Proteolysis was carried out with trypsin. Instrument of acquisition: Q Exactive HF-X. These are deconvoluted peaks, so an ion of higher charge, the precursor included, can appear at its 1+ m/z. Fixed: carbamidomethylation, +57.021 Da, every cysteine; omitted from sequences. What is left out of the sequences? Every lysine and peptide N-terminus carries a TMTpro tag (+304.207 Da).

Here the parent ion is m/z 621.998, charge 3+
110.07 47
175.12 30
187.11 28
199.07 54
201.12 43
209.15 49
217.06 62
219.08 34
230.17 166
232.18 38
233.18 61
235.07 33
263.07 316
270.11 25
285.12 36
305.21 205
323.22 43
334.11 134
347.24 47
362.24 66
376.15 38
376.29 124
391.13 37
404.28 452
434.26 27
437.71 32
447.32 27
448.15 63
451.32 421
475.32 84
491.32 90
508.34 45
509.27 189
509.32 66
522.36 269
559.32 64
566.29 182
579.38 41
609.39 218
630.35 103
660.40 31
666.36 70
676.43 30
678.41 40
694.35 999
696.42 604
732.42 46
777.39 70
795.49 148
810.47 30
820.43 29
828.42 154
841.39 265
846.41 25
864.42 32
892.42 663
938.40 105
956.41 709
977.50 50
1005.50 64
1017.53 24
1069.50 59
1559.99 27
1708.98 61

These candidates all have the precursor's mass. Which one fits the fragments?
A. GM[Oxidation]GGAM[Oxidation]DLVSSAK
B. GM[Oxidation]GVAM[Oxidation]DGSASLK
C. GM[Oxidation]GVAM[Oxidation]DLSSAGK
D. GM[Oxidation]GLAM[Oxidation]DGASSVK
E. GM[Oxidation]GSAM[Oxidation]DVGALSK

A, i.e. GM[Oxidation]GGAM[Oxidation]DLVSSAK. The b and y ions that match come to 12 for A, 4 for B, 6 for C, 6 for D and 4 for E.

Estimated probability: 99%
Annotated peaks:
187.11,int. VS
219.08,int. AM[Oxidation]
235.07,int. M[Oxidation]D-CO
263.07,int. M[Oxidation]D
305.21,tag ion
334.11,int. AM[Oxidation]D
362.24,b1
376.15,int. M[Oxidation]DL
391.13,int. GAM[Oxidation]D
451.32,y1
509.27,b2
522.36,y2
559.32,b4-CH4SO
566.29,b3
609.39,y3
630.35,b5-CH4SO
666.36,a5
678.41,y4-H2O
694.35,b5
696.42,y4
777.39,b6-CH4SO
795.49,y5
841.39,b6
892.42,b7-CH4SO
938.40,b7-H2O
956.41,b7
1005.50,b8-CH4SO
1069.50,b8